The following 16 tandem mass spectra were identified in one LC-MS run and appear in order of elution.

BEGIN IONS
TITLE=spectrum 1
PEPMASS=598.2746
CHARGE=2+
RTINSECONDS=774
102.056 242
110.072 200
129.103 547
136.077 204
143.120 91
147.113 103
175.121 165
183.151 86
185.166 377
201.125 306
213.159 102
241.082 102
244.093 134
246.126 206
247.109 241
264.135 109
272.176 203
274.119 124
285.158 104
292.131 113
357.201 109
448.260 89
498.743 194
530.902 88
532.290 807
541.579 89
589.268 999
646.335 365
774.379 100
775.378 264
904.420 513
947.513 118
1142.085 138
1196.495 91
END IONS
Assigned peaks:
- 175.121: y1 +R
- 272.176: y2 +P
- 532.290: y4 +PY
- 646.335: y5 +N
- 775.378: y6 +E
- 904.420: y7 +E
- 292.131: b2 +QY
- 274.119: b2-H2O
- 264.135: a2
- 589.268: p-H2O++
- 244.093: internal EN
- 102.056: Imm-E
- 136.077: Imm-Y
Rank 1: QYEENPYPR [high]
Precursor error: +3.4 ppm | Backbone bonds with an ion: 6 of 8 | Protein: Methyltransferase domain-containing protein (C3Y92_06625, A0A4P6HJ96) | Residues whose order the peaks leave open: Q1-Y2, P6-Y7

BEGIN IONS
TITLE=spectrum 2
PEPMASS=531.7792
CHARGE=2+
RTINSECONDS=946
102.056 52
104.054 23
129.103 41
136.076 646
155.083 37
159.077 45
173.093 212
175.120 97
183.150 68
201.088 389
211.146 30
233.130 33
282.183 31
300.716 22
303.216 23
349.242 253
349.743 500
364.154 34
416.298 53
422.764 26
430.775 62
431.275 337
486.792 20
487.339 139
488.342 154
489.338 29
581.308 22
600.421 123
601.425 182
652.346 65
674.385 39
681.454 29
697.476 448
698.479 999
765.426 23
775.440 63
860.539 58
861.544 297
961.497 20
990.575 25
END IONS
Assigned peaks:
- 175.120: y1 +R
- 674.385: y6
- 775.440: y7 +T
- 961.497: y9 +GE
- 159.077: b2 +TG
- 102.056: Imm-E
Rank 1: TGETGTDILR [fairly high]
Precursor error: +8.0 ppm | Backbone bonds with an ion: 5 of 9 | Protein: Transcriptional regulator (C3Y92_17380, A0A4P6HTW6) | Residues whose order the peaks leave open: G5-L9
Looks chimeric with: AEYPLAIKR, 2+, precursor 530.81. Ions: b2 201.088, y2 303.216, b3 364.154, y3 416.298, y4 487.339, y5 600.421, y6 697.476, y7 860.539

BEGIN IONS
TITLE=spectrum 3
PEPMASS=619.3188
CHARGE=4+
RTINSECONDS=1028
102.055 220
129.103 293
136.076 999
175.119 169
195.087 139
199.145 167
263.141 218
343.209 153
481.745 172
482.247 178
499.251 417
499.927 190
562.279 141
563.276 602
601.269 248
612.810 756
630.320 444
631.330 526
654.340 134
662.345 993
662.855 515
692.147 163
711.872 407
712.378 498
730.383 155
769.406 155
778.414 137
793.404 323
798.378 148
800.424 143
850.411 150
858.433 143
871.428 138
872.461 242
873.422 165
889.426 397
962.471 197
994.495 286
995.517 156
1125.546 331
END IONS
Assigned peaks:
- 962.471: y9
- 481.745: y9++
- 1125.546: y10 +Y
- 563.276: y10++
- 612.810: y11++ +V
- 662.345: y12++ +V
- 711.872: y13++ +V
- 793.404: y14++ +Y
- 889.426: b8
- 129.103: y1-H2O
- 871.428: b8-H2O
- 195.087: internal GH
- 199.145: internal VV
- 263.141: internal YV
- 102.055: Imm-E
- 136.076: Imm-Y
- 482.247: y9++ M+1
- 712.378: y13++ M+1
Rank 1: QKSVSETEYVVVYGHNEAHAVK [fairly high]
Precursor error: +9.0 ppm | Backbone bonds with an ion: 6 of 21 | Protein: Uncharacterized protein (C3Y92_13665, A0A4V0YR14) | Residues whose order the peaks leave open: Q1-E8, G14-K22

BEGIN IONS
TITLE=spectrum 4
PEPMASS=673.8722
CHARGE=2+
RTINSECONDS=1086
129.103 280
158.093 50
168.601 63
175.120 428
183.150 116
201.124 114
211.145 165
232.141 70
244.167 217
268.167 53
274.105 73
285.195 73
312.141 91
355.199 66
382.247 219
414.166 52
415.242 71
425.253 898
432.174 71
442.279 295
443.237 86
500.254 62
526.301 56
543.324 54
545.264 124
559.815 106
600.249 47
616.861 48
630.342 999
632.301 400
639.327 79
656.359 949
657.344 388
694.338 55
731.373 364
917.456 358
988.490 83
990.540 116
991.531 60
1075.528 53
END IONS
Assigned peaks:
- 244.167: y2 +PK
- 990.540: y8
- 559.815: y9++ +K
- 129.103: y1-H2O
- 355.199: y3-H2O
- 201.124: a2
Rank 1: DIKNQLYVEPK [fairly high]
Precursor error: +4.2 ppm | Backbone bonds with an ion: 3 of 10 | Protein: PAS domain S-box protein (C3Y92_00910, A0A4P6HHQ1) | Residues whose order the peaks leave open: D1-I2, N4-E9, P10-K11
Looks chimeric with: TGDSAWVSGPESR, 2+, precursor 674.81. Ions: y1 175.120, b3 274.105, b5 432.174, y5 545.264, y6 632.301, y7 731.373, y9 988.490

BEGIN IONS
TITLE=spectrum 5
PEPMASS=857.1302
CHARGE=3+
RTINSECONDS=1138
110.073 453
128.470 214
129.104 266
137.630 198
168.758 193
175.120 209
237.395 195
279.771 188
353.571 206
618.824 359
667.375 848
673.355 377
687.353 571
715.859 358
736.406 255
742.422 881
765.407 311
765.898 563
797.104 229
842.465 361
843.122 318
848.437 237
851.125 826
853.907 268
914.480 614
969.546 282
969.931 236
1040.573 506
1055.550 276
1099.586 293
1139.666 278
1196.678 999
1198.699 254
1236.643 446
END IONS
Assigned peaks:
- 175.120: y1 +R
- 742.422: y7
- 969.546: y9 +NL
- 1040.573: y10 +A
- 1139.666: y11 +V
- 1196.678: y12 +G
- 667.375: y13++ +H
- 1099.586: b10
- 1236.643: b11 +H
- 618.824: b11++
- 687.353: b12++ +H
- 715.859: b13++ +G
- 765.407: b14++ +V
- 914.480: b17++ +ANL
- 1055.550: b20++ +PGQ
- 851.125: p-H2O+++
- 110.073: Imm-H
Rank 1: SRDTTPVQLTHHGVANLPGQATLR [fairly high]
Precursor error: +6.5 ppm | Backbone bonds with an ion: 9 of 23 | Protein: ABC transporter ATP-binding protein (C3Y92_12095, A0A4P6HLA4) | Residues whose order the peaks leave open: S1-T10, N16-L17, P18-Q20, A21-L23

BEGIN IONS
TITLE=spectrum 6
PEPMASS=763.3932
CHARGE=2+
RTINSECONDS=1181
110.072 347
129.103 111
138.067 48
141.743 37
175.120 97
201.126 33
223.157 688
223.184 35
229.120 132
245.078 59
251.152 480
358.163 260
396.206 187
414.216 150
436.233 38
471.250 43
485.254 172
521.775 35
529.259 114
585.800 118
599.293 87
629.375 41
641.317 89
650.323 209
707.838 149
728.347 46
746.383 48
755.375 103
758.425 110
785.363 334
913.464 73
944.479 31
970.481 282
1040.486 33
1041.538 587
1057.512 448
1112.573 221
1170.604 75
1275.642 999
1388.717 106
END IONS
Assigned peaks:
- 175.120: y1 +R
- 629.375: y6
- 758.425: y7 +E
- 944.479: y9 +AD
- 1041.538: y10 +P
- 1112.573: y11 +A
- 1275.642: y12 +Y
- 1388.717: y13 +I
- 251.152: b2 +HI
- 414.216: b3 +Y
- 485.254: b4 +A
- 396.206: b3-H2O
- 223.157: a2
- 245.078: internal DE
- 110.072: Imm-H
Rank 1: HIYAPADEAGNLVR [high]
Precursor error: +2.2 ppm | Backbone bonds with an ion: 8 of 13 | Protein: 6-phosphofructokinase (C3Y92_04620, A0A4P6HJD3) | Residues whose order the peaks leave open: A6-D7, A9-V13
Looks chimeric with: LDELSGKGEYFNR, 2+, precursor 764.38. Ions: b2 229.120, b3 358.163, y3 436.233, b4 471.250, y4 599.293, y6 785.363, y7 913.464, y8 970.481, y9 1057.512, y10 1170.604

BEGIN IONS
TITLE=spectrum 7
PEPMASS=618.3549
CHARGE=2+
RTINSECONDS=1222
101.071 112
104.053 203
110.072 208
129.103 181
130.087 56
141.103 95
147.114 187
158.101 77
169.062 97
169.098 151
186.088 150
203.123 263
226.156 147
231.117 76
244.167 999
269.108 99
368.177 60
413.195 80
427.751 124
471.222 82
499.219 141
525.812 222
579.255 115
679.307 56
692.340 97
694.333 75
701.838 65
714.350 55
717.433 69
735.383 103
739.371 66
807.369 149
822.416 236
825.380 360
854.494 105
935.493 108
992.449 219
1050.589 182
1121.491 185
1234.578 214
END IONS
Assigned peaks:
- 147.114: y1 +K
- 717.433: y6
- 854.494: y7 +H
- 427.751: y7++
- 525.812: y9++ +PV
- 186.088: b2 +GQ
- 129.103: y1-H2O
- 130.087: y1-NH3
- 169.062: b2-NH3
- 101.071: Imm-Q
- 110.072: Imm-H
Rank 1: GQPVHLVTWAK [fairly high]
Precursor error: +10.5 ppm | Backbone bonds with an ion: 4 of 10 | Protein: ABC transporter ATP-binding protein (C3Y92_18655, A0A4P6HSN8) | Residues whose order the peaks leave open: G1-Q2, P3-V4, L6-A10
Looks chimeric with: MVMHPTQPALEGQDISGYRDPK, 4+, precursor 618.31. Ions: b2 231.117, y2 244.167, b4 499.219, y6 735.383, y7 822.416, b7 825.380

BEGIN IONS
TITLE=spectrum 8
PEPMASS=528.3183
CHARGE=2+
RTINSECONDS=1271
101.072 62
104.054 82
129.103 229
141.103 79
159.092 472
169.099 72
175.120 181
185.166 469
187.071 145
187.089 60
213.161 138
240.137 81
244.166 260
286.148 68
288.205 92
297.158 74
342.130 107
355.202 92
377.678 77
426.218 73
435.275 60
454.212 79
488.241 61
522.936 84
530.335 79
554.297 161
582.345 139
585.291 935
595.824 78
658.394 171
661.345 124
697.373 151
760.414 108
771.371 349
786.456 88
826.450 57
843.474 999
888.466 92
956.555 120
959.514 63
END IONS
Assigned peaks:
- 175.120: y1 +R
- 288.205: y2 +L
- 530.335: y4 +EL
- 658.394: y5 +Q
- 786.456: y6 +Q
- 843.474: y7 +G
- 956.555: y8 +L
- 213.161: b2 +VL
- 826.450: y7-NH3
- 185.166: a2
- 101.072: Imm-Q
Rank 1: VLGQQELLR [high]
Precursor error: +8.1 ppm | Backbone bonds with an ion: 7 of 8 | Protein: Clp protease (C3Y92_17615, A0A4V0YR88) | Residues whose order the peaks leave open: E6-L7

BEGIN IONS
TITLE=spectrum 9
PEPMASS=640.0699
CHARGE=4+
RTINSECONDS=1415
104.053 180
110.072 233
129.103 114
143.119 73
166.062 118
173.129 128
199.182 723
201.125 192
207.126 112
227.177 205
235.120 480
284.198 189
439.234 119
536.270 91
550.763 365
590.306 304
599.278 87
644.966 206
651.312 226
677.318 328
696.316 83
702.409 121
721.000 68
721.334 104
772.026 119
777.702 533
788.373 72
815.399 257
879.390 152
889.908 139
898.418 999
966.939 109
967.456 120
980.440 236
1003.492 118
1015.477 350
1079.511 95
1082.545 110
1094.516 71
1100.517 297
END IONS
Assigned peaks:
- 439.234: y3 +YTR
- 651.312: y5 +PD
- 788.373: y6 +H
- 1100.517: y9 +PTN
- 550.763: y9++
- 898.418: y15++
- 599.278: y15+++
- 966.939: y16++ +H
- 644.966: y16+++
- 1015.477: y17++ +P
- 677.318: y17+++
- 721.000: y18+++ +M
- 777.702: y20+++ +GL
- 815.399: y21+++ +L
- 227.177: b2 +IL
- 284.198: b3 +G
- 889.908: y15-NH3++
- 199.182: a2
- 207.126: internal PH-CO
- 235.120: internal PH
- 696.316: internal PEAFNH
- 104.053: Imm-M
- 110.072: Imm-H
- 721.334: y18+++ M+1
Rank 1: ILGLMPHPEAFNHPTNHPDYTR [high]
Precursor error: +6.8 ppm | Backbone bonds with an ion: 11 of 21 | Protein: Phosphoribosylformylglycinamidine synthase (C3Y92_11965, A0A4P6HRH7) | Residues whose order the peaks leave open: P8-H13, P14-N16, P18-D19, Y20-R22

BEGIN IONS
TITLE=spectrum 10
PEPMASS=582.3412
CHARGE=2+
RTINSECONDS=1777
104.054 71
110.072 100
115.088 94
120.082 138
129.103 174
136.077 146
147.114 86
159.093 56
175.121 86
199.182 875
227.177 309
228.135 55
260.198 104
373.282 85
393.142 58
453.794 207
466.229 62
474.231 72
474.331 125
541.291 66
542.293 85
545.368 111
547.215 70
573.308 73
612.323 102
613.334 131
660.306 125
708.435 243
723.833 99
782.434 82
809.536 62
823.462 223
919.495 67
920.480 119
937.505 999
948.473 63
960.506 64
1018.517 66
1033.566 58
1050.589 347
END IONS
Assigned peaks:
- 147.114: y1 +K
- 260.198: y2 +L
- 373.282: y3 +L
- 474.331: y4 +T
- 545.368: y5 +A
- 708.435: y6 +Y
- 823.462: y7 +D
- 937.505: y8 +N
- 1050.589: y9 +L
- 227.177: b2 +IL
- 129.103: y1-H2O
- 919.495: y8-H2O
- 920.480: y8-NH3
- 1033.566: y9-NH3
- 199.182: a2
- 228.135: internal LN
- 393.142: internal NDY
- 136.077: Imm-Y
Rank 1: ILNDYATLLK [high]
Precursor error: +6.9 ppm | Backbone bonds with an ion: 9 of 9 | Protein: NUDIX hydrolase (C3Y92_11015, A0A4P6I5V6) | Residues whose order the peaks leave open: none
Looks chimeric with: EFRVPSIMGLAGATHR, 3+, precursor 581.31. Ions: y1 175.121, y5 541.291, y6 612.323, y8 782.434, b8 960.506

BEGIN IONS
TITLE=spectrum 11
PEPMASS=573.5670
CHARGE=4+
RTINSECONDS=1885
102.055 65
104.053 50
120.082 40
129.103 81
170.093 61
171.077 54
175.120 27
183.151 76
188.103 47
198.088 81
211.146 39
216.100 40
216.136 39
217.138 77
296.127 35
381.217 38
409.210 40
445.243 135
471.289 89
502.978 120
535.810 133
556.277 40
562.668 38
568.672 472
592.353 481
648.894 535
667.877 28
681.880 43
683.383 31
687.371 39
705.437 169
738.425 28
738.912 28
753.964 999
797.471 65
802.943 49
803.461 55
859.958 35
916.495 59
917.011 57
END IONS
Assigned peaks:
- 445.243: y4
- 687.371: y6 +IE
- 859.958: y14++
- 916.495: y15++ +I
- 681.880: b11++
- 738.425: b12++ +L
- 802.943: b13++ +E
- 129.103: y1-H2O
- 216.136: y2-H2O
- 556.277: y5-H2O
- 797.471: b7-H2O
- 217.138: a2
- 102.055: Imm-E
- 104.053: Imm-M
Rank 1: MLSKIEIYREVLEIEPNSK [fairly high]
Precursor error: +6.4 ppm | Backbone bonds with an ion: 6 of 18 | Protein: Tetratricopeptide repeat protein (C3Y92_10360, A0A4P6HLN1) | Residues whose order the peaks leave open: M1-K4, E6-V11, I14-E15, P16-K19

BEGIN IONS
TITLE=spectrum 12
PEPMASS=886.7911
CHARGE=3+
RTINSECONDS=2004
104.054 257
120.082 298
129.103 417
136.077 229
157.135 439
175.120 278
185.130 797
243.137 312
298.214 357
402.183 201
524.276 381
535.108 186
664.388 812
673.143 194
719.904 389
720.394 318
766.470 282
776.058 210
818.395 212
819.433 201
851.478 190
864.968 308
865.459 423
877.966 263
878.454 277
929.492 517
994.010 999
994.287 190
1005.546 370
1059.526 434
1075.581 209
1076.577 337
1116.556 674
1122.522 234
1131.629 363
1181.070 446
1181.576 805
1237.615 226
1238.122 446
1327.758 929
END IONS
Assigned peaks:
- 175.120: y1 +R
- 766.470: y6
- 1131.629: y9 +HEV
- 1327.758: y11 +PV
- 664.388: y11++
- 864.968: y14++ +SWQ
- 929.492: y15++ +E
- 994.010: y16++ +E
- 1059.526: y17++ +M
- 1116.556: y18++ +N
- 1181.070: y19++ +E
- 1237.615: y20++ +L
- 185.130: b2 +IA
- 298.214: b3 +L
- 719.904: y12-NH3++
- 524.276: b5-NH3
- 157.135: a2
- 243.137: internal LE
- 104.054: Imm-M
- 1181.576: y19++ M+1
- 1238.122: y20++ M+1
Rank 1: IALENMEESWQPVHEVHIELVR [high]
Precursor error: +9.1 ppm | Backbone bonds with an ion: 11 of 21 | Protein: Flagellar motor switch protein FliM (fliM, A0A4P6HLW0) | Residues whose order the peaks leave open: I1-A2, S9-Q11, P12-V13, H14-V16, H17-V21

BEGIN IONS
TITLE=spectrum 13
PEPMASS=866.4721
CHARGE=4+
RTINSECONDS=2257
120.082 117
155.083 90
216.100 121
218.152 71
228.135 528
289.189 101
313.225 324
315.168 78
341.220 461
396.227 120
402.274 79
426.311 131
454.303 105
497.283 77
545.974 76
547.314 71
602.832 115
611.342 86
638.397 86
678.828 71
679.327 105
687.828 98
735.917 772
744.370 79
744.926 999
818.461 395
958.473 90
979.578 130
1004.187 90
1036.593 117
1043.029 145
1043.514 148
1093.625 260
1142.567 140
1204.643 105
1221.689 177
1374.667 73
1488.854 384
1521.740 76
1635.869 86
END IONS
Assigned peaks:
- 218.152: y2 +AK
- 289.189: y3 +A
- 402.274: y4 +I
- 638.397: y6 +HV
- 979.578: y9 +PLM
- 1036.593: y10 +G
- 1093.625: y11 +G
- 547.314: y11++
- 1221.689: y12 +Q
- 611.342: y12++
- 1488.854: y15 +PGI
- 744.926: y15++
- 818.461: y16++ +F
- 545.974: y16+++
- 228.135: b3 +GGL
- 341.220: b4 +I
- 454.303: b5 +L
- 1043.514: b11
- 1204.643: y12-NH3
- 602.832: y12-NH3++
- 313.225: a4
- 426.311: a5
- 155.083: internal PG
- 216.100: internal SQ
- 315.168: internal LNS
- 396.227: internal PGIQ
- 120.082: Imm-F
Rank 1: GGLILSSEDNGKTLNSQIFPGIQGGPLMHVIAAK [fairly high]
Precursor error: +7.3 ppm | Backbone bonds with an ion: 14 of 33 | Protein: Serine hydroxymethyltransferase (glyA, A0A4P6HII6) | Residues whose order the peaks leave open: G1-L3, S6-G11, K12-I18, P20-I22, P26-M28, H29-V30, A33-K34

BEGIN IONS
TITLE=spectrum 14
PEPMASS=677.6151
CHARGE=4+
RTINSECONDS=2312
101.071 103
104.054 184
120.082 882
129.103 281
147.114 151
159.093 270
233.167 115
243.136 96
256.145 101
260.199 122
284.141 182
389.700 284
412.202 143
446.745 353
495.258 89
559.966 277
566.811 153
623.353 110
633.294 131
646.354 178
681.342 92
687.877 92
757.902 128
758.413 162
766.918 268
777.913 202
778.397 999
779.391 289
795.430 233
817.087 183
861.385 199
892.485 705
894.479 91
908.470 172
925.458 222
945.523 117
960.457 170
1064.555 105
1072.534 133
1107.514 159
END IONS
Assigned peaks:
- 147.114: y1 +K
- 260.199: y2 +I
- 795.430: y7
- 892.485: y8 +P
- 446.745: y8++
- 566.811: b10++
- 623.353: b11++ +L
- 687.877: b12++ +E
- 766.918: b14++ +TG
- 908.470: b16++ +PW
- 778.397: b21+++
- 129.103: y1-H2O
- 389.700: y7-NH3++
- 779.391: y14-H2O++
- 757.902: b14-H2O++
- 758.413: b14-NH3++
- 243.136: internal LE
- 256.145: internal PW-CO
- 284.141: internal PW
- 633.294: internal PSFVSD
- 101.071: Imm-Q
- 120.082: Imm-F
- 159.093: Imm-W
Rank 1: AKHQTPLLDQLETGPWPSFVSDIK [fairly high]
Precursor error: +10.9 ppm | Backbone bonds with an ion: 9 of 23 | Protein: Dissimilatory-type sulfite reductase subunit alpha (dsrA, A0A4P6I528) | Residues whose order the peaks leave open: A1-Q10, T13-G14, P15-W16, S18-S21

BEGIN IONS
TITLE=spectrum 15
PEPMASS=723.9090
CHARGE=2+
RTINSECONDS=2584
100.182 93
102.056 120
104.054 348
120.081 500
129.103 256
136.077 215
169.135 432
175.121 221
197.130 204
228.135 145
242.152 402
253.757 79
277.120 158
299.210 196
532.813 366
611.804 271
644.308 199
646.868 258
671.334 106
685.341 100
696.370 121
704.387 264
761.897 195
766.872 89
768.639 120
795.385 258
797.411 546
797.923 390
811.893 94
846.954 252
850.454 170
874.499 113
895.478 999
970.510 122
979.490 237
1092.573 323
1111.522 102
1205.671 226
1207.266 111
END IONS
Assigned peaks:
- 175.121: y1 +R
- 850.454: y7
- 979.490: y8 +E
- 1092.573: y9 +L
- 1205.671: y10 +I
- 242.152: b2 +LQ
- 102.056: Imm-E
- 120.081: Imm-F
Rank 1: LQILETAENLFR [fairly high]
Precursor error: +10.8 ppm | Backbone bonds with an ion: 5 of 11 | Protein: TetR/AcrR family transcriptional regulator (C3Y92_16860, A0A4P6HNJ2) | Residues whose order the peaks leave open: L1-Q2, T6-F11

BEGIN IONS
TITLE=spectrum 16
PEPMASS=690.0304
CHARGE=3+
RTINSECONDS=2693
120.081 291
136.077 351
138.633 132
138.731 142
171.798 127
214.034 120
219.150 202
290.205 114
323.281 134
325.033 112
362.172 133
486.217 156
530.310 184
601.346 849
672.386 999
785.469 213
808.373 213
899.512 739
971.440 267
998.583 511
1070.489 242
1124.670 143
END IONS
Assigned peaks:
- 530.310: y5
- 601.346: y6 +A
- 672.386: y7 +A
- 785.469: y8 +L
- 899.512: y9 +N
- 998.583: y10 +V
- 362.172: b3 +VFD
- 808.373: b8
- 971.440: b9 +Y
- 1070.489: b10 +V
- 219.150: a2
- 120.081: Imm-F
- 136.077: Imm-Y
Rank 1: VFDAGGFNYVVNLAAQAGVR [fairly high]
Precursor error: +7.5 ppm | Backbone bonds with an ion: 9 of 19 | Protein: Capsular biosynthesis protein CpsI (C3Y92_00055, A0A4P6HIW8) | Residues whose order the peaks leave open: V1-D3, A4-N8, Q16-R20

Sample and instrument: Experimental condition: material: cells; genotype: wild type; treatment: electron donor: ethanol; dose: 20 mM; medium: sulfate basal medium with cobalt and vitamin B12; time: mid-exponential phase. Protein digestion was performed with trypsin. Instrument: Orbitrap Exploris 480 (fragmentation by HCD).